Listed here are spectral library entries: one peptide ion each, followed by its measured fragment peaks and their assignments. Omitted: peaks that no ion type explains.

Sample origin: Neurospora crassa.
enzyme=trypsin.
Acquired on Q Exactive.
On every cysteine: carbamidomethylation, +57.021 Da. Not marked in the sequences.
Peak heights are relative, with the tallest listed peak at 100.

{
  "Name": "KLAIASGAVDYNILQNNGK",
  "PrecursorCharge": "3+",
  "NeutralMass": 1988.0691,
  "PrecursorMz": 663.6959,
  "productMz": [101.071, 129.103, 130.087, 136.076, 143.118, 147.113, 171.113, 185.129, 186.124, 187.108, 200.140, 204.134, 215.103, 216.099, 228.135, 242.149, 278.114, 287.136, 301.150, 313.223, 318.180, 393.141, 398.315, 415.195, 426.310, 432.222, 497.346, 543.254, 560.280, 641.399, 656.340, 673.364, 712.437, 786.442, 811.508, 883.465, 900.484, 926.536, 1089.591, 1203.632],
  "intensity": [6, 30, 5, 100, 4, 8, 9, 6, 7, 10, 12, 13, 9, 5, 5, 11, 14, 7, 6, 3, 15, 5, 2, 11, 9, 24, 6, 23, 18, 10, 8, 52, 27, 7, 11, 3, 7, 30, 5, 8],
  "label": ["immonium Q", "y1-H2O", "y1-NH3", "immonium Y", "internal AV-CO", "y1", "internal AV", "internal LA", "y2-H2O", "y2-NH3", "internal NI-CO", "y2", "internal VD", "internal ASG", "internal NI", "internal LQ", "internal YN", "internal ASGA", "y3-NH3", "b3", "y3", "internal DYN", "a4", "y4-NH3", "b4", "y4", "b5", "y5-NH3", "y5", "b7", "y6-NH3", "y6", "b8", "y7", "b9", "y8-NH3", "y8", "b10", "b11", "b12"]
}
Assignment confidence: 99%

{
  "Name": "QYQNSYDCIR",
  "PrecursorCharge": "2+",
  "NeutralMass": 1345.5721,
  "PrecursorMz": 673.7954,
  "productMz": [101.072, 136.076, 158.093, 175.120, 264.135, 274.120, 275.104, 288.204, 292.132, 402.179, 403.162, 448.234, 563.260, 726.323, 813.358, 910.369, 927.409, 1038.423, 1055.460],
  "intensity": [70, 74, 23, 100, 53, 45, 13, 11, 10, 10, 27, 74, 43, 31, 60, 29, 56, 27, 42],
  "label": ["a1", "immonium Y", "y1-NH3", "y1", "a2", "b2-H2O", "b2-NH3", "y2", "b2", "b3-H2O", "b3-NH3", "y3", "y4", "y5", "y6", "y7-NH3", "y7", "y8-NH3", "y8"]
}
Assignment confidence: 99%